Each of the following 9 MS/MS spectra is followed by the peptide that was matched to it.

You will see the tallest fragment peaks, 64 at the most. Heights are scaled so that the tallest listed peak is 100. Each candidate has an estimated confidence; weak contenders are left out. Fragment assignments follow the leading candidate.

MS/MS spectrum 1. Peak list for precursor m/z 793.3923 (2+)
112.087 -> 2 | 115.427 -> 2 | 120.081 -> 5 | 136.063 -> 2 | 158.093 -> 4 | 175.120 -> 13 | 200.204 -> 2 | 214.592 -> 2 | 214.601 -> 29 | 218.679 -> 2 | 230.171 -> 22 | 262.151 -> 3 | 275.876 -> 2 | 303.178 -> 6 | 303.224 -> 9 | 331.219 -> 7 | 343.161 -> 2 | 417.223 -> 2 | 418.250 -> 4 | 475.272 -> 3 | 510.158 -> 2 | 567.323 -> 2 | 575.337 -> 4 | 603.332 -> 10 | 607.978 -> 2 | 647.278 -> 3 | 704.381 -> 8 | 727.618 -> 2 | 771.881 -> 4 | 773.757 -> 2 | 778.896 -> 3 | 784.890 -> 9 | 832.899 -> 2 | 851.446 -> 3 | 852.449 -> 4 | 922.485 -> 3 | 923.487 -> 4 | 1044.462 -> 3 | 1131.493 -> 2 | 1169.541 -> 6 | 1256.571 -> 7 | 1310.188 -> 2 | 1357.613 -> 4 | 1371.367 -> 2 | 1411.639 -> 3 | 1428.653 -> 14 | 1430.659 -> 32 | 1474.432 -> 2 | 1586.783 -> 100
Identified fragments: 175.12 = y1 +R; 262.15 = y2 +S; 331.22 = b1 +[TMT6plex]-T; 418.25 = b2 +S; 475.27 = b3 +G; 603.33 = b4 +Q; 704.38 = b5 +T; 851.45 = b6 +F; 922.49 = b7 +A; 158.09 = y1-NH3; 647.28 = y6-NH3; 303.22 = a1; 575.34 = a4; 112.09 = imm R-NH3; 120.08 = imm F; 230.17 = cleaved tag; 923.49 = b7 M+1
Ranking:
#1 [TMT6plex]-TSGQTFANSNSSR (confidence 0.99)

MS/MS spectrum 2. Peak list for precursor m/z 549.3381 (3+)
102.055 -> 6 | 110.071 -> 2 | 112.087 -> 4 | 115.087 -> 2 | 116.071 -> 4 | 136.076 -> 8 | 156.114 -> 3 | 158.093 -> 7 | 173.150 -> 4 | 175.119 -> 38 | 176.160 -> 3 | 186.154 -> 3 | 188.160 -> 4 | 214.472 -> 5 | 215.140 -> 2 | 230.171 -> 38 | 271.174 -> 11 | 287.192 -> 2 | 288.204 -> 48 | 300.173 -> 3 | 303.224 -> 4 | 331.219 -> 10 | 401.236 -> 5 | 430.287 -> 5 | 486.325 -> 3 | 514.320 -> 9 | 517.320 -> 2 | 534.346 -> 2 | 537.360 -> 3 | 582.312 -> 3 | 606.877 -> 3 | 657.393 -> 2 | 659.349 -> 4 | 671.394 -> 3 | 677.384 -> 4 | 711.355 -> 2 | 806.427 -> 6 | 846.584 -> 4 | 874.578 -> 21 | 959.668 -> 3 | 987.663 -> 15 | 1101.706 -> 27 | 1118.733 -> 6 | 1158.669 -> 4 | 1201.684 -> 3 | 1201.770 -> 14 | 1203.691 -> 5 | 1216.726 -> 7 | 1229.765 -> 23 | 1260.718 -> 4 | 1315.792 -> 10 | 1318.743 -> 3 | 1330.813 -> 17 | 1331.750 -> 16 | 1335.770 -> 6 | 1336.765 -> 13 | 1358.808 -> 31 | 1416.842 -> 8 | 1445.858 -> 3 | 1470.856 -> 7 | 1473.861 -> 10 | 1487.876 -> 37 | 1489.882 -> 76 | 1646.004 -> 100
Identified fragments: 175.12 = y1 +R; 288.20 = y2 +I; 659.35 = y5 +NQE; 1216.73 = y8 +SK[TMT6plex]L; 1315.79 = y9 +V; 331.22 = b1 +[TMT6plex]-T; 430.29 = b2 +V; 517.32 = b3 +S; 874.58 = b4 +K[TMT6plex]; 987.66 = b5 +L; 1101.71 = b6 +N; 1229.77 = b7 +Q; 1358.81 = b8 +E; 158.09 = y1-NH3; 271.17 = y2-NH3; 606.88 = b7-NH3++; 671.39 = b8-NH3++; 303.22 = a1; 846.58 = a4; 959.67 = a5; 1201.77 = a7; 1330.81 = a8; 1646.00 = prec; 102.06 = imm E; 112.09 = imm R-NH3; 230.17 = cleaved tag
Ranking:
#1 [TMT6plex]-TVSK[TMT6plex]LNQEIR (confidence 0.99)

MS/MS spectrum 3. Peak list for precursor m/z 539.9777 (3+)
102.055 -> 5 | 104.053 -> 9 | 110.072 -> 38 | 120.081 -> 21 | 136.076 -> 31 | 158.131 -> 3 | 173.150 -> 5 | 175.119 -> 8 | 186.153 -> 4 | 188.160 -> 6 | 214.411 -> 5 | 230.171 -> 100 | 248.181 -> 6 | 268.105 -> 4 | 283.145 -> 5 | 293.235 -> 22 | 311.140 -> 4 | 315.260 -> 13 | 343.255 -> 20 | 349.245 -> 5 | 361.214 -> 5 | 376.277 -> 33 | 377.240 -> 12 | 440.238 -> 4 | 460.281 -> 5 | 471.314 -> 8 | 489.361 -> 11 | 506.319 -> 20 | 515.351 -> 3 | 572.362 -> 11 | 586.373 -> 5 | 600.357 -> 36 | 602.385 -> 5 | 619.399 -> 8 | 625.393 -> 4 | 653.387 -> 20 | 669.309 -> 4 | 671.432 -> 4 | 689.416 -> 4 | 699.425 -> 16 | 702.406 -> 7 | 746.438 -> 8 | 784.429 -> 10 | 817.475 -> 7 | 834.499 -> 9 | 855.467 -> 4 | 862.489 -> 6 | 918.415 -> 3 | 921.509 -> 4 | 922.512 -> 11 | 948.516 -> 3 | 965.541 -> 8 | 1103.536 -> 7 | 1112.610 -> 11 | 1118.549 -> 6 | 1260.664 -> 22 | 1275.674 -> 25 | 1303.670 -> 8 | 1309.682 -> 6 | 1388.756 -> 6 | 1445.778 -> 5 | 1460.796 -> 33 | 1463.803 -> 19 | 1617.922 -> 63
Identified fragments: 376.28 = y1 +K[TMT6plex]; 834.50 = y6; 965.54 = y7 +M; 1112.61 = y8 +F; 1275.67 = y9 +Y; 343.26 = b1 +[TMT6plex]-I; 506.32 = b2 +Y; 653.39 = b3 +F; 784.43 = b4 +M; 855.47 = b5 +A; 515.35 = y2-NH3; 602.39 = y3-NH3; 689.42 = y4-NH3; 746.44 = y5-NH3; 817.48 = y6-NH3; 948.52 = y7-NH3; 315.26 = a1; 625.39 = a3; 1617.92 = prec; 104.05 = imm M; 120.08 = imm F; 136.08 = imm Y; 230.17 = cleaved tag
Ranking:
#1 [TMT6plex]-IYFMAGSSRK[TMT6plex] (confidence 0.99)

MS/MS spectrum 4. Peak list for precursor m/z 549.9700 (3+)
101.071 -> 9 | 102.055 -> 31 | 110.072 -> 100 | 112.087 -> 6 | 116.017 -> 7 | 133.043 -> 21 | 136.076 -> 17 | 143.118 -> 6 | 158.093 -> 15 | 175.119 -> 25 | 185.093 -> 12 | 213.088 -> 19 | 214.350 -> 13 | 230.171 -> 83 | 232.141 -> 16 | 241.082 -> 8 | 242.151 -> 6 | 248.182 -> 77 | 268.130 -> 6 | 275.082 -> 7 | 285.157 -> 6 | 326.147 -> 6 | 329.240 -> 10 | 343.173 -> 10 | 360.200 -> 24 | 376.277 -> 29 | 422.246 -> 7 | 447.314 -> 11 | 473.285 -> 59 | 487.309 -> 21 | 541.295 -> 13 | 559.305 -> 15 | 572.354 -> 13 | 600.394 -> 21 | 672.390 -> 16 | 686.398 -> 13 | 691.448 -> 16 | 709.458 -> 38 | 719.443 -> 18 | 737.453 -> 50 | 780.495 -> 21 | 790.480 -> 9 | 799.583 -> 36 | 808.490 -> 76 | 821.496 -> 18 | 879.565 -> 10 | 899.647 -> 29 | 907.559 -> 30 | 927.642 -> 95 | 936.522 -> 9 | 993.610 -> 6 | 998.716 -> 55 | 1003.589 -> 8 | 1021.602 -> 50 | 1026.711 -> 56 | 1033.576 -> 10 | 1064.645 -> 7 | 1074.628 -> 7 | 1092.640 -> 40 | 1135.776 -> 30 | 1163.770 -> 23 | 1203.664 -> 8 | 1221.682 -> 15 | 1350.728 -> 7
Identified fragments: 376.28 = y1 +K[TMT6plex]; 559.31 = b3 +[TMT6plex]-NQS; 672.39 = b4 +L; 487.31 = y2-H2O; 541.30 = b3-H2O; 101.07 = imm Q; 102.06 = imm E; 230.17 = cleaved tag
Ranking:
#1 [TMT6plex]-NQSLVEENEK[TMT6plex] (confidence 0.90)

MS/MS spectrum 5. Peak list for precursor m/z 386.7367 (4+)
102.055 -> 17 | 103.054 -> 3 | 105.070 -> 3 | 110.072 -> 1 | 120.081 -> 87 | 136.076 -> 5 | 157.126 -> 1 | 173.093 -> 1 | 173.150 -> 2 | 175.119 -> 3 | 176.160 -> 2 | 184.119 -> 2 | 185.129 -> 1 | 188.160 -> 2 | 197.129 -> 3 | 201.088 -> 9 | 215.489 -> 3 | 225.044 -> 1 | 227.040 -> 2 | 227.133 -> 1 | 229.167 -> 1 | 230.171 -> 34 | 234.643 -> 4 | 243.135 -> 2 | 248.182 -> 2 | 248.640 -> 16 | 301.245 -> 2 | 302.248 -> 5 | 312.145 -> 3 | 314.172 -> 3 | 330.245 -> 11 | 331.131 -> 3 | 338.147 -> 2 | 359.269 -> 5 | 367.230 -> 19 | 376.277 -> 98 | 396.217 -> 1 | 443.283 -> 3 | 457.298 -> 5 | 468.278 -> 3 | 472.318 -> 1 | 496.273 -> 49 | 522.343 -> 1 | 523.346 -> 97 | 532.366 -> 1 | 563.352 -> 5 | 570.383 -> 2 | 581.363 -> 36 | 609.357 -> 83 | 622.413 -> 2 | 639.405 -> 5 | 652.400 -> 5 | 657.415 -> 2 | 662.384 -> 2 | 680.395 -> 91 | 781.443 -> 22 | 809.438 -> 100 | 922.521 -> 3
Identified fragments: 376.28 = y1 +K[TMT6plex]; 523.35 = y2 +F; 622.41 = y3 +V; 367.23 = b1 +[TMT6plex]-H; 184.12 = b1++; 496.27 = b2 +E; 248.64 = b2++; 609.36 = b3 +L; 680.40 = b4 +A; 809.44 = b5 +E; 922.52 = b6 +I; 662.38 = b4-H2O; 396.22 = b5-H2O++; 468.28 = a2; 581.36 = a3; 652.40 = a4; 781.44 = a5; 173.09 = int AE-CO; 185.13 = int LA; 201.09 = int AE; 243.14 = int EL; 314.17 = int ELA; 102.06 = imm E; 110.07 = imm H; 120.08 = imm F; 230.17 = cleaved tag
Ranking:
#1 [TMT6plex]-HELAEIVFK[TMT6plex] (confidence 0.99)

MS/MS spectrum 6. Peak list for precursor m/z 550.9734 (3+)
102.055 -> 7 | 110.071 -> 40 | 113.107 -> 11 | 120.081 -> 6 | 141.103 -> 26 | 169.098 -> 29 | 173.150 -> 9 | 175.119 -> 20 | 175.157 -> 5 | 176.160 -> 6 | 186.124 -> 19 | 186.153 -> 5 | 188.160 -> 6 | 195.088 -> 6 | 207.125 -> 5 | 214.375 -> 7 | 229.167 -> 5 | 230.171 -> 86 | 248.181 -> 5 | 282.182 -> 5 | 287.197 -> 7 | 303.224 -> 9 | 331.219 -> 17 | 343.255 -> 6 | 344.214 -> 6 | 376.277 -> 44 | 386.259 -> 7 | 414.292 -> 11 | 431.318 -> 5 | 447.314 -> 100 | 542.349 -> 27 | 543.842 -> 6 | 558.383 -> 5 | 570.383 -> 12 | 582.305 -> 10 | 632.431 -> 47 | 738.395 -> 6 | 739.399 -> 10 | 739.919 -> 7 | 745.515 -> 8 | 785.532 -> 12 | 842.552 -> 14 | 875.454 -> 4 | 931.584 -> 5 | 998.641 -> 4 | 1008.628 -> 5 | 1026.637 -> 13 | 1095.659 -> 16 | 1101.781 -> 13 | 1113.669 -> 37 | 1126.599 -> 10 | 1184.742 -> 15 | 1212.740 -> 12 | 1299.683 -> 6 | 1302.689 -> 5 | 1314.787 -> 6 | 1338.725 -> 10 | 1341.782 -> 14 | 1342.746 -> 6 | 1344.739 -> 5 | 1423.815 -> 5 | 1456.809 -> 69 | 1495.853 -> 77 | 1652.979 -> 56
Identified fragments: 175.12 = y1 +R; 582.31 = y4 +PYF; 738.40 = y6 +GV; 875.45 = y7 +H; 343.26 = b1 +[TMT6plex]-I; 414.29 = b2 +A; 542.35 = b3 +Q; 110.07 = imm H; 120.08 = imm F; 230.17 = cleaved tag
Ranking:
#1 [TMT6plex]-IAQPHHGVPYFR (confidence 0.90)

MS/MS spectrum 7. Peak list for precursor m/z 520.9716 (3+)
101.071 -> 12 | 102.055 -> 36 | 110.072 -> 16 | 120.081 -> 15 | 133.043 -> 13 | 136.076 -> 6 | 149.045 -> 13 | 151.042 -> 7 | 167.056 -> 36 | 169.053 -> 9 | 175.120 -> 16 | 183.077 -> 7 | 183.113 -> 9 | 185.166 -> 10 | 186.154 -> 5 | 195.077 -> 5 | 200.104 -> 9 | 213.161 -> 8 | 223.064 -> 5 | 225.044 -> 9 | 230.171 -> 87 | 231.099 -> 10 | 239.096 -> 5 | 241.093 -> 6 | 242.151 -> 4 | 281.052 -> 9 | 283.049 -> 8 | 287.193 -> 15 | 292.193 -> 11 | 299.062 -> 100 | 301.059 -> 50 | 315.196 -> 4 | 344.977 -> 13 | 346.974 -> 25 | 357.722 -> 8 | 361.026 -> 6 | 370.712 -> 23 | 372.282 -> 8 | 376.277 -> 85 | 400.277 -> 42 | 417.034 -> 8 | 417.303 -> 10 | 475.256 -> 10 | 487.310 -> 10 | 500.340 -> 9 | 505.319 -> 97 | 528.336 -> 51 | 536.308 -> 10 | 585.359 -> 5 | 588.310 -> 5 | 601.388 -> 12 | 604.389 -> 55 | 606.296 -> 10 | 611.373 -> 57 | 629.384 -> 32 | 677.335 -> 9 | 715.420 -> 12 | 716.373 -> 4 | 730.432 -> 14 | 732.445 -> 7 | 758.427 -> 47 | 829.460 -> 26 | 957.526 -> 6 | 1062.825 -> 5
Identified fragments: 376.28 = y1 +K[TMT6plex]; 505.32 = y2 +E; 604.39 = y3 +V; 732.45 = y4 +Q; 287.19 = b1 +[TMT6plex]-G; 400.28 = b2 +L; 528.34 = b3 +Q; 629.38 = b4 +T; 758.43 = b5 +E; 829.46 = b6 +A; 957.53 = b7 +Q; 487.31 = y2-H2O; 715.42 = y4-NH3; 357.72 = y4-H2O++; 611.37 = b4-H2O; 372.28 = a2; 500.34 = a3; 601.39 = a4; 730.43 = a5; 200.10 = int AQ; 231.10 = int TE; 242.15 = int LQ; 101.07 = imm Q; 102.06 = imm E; 230.17 = cleaved tag
Ranking:
#1 [TMT6plex]-GLQTEAQVEK[TMT6plex] (confidence 0.99)

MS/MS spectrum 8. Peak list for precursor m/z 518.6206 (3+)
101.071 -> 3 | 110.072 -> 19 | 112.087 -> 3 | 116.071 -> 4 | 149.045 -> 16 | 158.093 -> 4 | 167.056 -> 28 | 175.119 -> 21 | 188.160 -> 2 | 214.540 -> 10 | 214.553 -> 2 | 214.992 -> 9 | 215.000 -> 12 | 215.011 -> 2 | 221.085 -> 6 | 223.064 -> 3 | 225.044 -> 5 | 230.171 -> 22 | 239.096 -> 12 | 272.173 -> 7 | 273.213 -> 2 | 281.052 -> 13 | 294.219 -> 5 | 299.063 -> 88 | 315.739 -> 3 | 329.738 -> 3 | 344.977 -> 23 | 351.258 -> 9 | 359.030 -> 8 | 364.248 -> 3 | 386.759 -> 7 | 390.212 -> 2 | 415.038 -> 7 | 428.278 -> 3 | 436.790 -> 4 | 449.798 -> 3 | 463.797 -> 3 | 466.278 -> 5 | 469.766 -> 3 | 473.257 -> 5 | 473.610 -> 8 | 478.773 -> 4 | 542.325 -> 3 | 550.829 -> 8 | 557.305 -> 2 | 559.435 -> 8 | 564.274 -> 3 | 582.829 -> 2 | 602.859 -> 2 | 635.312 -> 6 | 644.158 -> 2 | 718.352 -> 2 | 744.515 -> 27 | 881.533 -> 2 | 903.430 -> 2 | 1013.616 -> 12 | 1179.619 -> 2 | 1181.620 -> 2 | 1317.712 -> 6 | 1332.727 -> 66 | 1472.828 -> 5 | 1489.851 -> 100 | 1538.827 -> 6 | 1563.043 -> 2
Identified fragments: 175.12 = y1 +R; 390.21 = y3 +SQ; 564.27 = y5 +SS; 635.31 = y6 +A; 294.22 = b1++ +[TMT6plex]-K[TMT6plex]; 329.74 = b2++ +A; 386.76 = b3++ +N; 582.83 = b7++; 158.09 = y1-NH3; 718.35 = y7-CH4SO; 903.43 = y9-CH4SO; 1013.62 = b6-CH4SO; 559.44 = a1; 744.52 = a3; 101.07 = imm Q; 112.09 = imm R-NH3; 230.17 = cleaved tag
Ranking:
#1 [TMT6plex]-K[TMT6plex]ANM[Oxidation]ASSSQR (confidence 0.90)

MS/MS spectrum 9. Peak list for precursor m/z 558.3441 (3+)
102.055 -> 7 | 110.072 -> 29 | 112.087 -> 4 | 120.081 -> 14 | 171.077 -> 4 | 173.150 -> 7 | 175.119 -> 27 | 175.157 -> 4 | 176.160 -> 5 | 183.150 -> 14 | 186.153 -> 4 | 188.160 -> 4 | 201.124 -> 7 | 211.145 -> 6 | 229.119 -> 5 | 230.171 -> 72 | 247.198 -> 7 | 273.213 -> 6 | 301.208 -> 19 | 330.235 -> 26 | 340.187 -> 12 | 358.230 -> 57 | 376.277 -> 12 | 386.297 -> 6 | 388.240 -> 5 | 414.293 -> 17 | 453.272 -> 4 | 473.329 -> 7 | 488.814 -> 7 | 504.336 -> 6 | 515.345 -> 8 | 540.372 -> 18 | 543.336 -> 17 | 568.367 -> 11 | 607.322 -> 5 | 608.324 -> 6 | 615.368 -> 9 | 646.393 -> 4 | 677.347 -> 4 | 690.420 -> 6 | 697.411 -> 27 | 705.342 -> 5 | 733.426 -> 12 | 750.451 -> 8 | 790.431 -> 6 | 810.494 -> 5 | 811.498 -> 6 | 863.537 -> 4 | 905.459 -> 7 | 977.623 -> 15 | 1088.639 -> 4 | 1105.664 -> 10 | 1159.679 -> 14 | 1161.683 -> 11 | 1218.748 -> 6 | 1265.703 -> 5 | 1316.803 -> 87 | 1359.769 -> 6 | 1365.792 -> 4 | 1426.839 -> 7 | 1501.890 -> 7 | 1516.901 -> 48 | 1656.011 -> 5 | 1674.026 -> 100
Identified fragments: 175.12 = y1 +R; 750.45 = y4 +SMK[TMT6plex]; 863.54 = y5 +L; 488.81 = y6++ +L; 1105.66 = y7 +E; 1218.75 = y8 +I; 358.23 = b1 +[TMT6plex]-Q; 568.37 = b3 +PI; 697.41 = b4 +E; 810.49 = b5 +L; 646.39 = y3-NH3; 733.43 = y4-NH3; 1088.64 = y7-NH3; 330.24 = a1; 540.37 = a3; 340.19 = int PIE; 453.27 = int PIEL; 102.06 = imm E; 112.09 = imm R-NH3; 230.17 = cleaved tag
Ranking:
#1 [TMT6plex]-QPIELLSMK[TMT6plex]R (confidence 0.99)

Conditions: The sample analysed here came from Homo sapiens. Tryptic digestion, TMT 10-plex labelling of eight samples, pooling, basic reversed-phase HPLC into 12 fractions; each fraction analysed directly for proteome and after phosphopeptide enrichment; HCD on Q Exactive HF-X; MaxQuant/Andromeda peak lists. Protease: trypsin. Tandem mass spectra were obtained on Q Exactive HF-X. Fragments with a clear isotope pattern were recalculated as singly charged ions.